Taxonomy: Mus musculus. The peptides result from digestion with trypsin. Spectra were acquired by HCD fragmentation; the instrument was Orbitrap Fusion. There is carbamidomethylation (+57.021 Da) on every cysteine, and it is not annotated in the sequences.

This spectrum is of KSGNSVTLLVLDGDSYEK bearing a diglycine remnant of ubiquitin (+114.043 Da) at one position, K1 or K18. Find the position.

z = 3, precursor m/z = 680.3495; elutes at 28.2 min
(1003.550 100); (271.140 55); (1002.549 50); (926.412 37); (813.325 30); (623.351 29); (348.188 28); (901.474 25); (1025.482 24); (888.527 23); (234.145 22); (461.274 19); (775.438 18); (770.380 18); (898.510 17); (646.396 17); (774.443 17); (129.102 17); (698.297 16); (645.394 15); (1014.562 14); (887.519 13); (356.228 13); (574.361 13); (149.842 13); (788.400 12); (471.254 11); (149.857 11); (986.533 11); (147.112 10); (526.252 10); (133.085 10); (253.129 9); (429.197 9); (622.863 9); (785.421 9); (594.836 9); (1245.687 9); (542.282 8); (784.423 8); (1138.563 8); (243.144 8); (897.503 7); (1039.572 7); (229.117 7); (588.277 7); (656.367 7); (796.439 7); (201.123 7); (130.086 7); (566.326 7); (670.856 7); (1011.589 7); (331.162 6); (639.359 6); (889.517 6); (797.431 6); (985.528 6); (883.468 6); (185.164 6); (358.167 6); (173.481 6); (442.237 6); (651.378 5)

The residue carrying it is K1: K(gg)SGNSVTLLVLDGDSYEK. With the modification on K1 there is a fit to y7 at 813.325, b8 at 901.474 and y8 at 926.412; with it on K18 there is not.

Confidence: 99%
Fragment ions:
926.412	y8
813.325	y7
901.474	b8
1025.482	y9
770.380	b7-H2O
129.102	y1-H2O
698.297	y6
1014.562	b9
788.400	b7
147.112	y1
526.252	y4
1138.563	y10
588.277	b5
130.086	y1-NH3
883.468	b8-H2O
442.237	b8-H2O^2+